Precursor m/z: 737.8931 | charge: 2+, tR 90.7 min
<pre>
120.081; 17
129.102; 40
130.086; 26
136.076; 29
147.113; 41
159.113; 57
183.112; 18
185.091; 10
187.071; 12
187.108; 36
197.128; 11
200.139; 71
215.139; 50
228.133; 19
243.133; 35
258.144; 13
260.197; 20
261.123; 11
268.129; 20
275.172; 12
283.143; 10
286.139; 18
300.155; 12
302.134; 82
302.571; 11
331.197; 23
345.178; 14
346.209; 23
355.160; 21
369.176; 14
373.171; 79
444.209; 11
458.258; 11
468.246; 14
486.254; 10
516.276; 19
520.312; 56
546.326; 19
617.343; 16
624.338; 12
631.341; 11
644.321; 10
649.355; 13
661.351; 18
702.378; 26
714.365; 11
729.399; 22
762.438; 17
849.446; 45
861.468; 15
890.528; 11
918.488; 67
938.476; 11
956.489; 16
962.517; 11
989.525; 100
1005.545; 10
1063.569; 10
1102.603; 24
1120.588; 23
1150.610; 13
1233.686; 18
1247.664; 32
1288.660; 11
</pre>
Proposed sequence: SVDAIAGSIDSLAQK
Est. probability: 0.99
Lower-ranked matches: n/a
PTMs: none
Elemental formula: C62H107N17O24
Calculated mass: 1473.7675 Da
Explained intensity: 49%
Bonds covered: 11 of 14
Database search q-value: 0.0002
From protein: Paramyosin (GEV33_012666, A0A8J6L7Z8)
Residues: 324-338
Neutral mass: 1473.772 Da
Order taken from the database: S1-V2, S8-I9, S11-L12
Matched peaks: 129.102 y(1)-H2O, 130.086 y(1)-NH3, 147.113 y(1), 159.113 a(2), 187.071 int(DA), 187.108 b(2), 258.144 y(2)-NH3, 275.172 y(2), 286.139 int(VDA), 300.155 int(DAI), 302.134 b(3), 345.178 a(4), 346.209 y(3), 355.160 b(4)-H2O, 373.171 b(4), 458.258 a(5), 468.246 b(5)-H2O, 486.254 b(5), 546.326 y(5), 644.321 y(6)-NH3, 661.351 y(6), 861.468 y(8), 918.488 y(9), 989.525 y(10), 1102.603 y(11)

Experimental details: The sample originates from Tenebrio molitor. Sample details: material: ovary; time: 1 days post-eclosion. Cleavage enzyme: trypsin. Fragmentation by HCD; spectra measured on Q Exactive HF.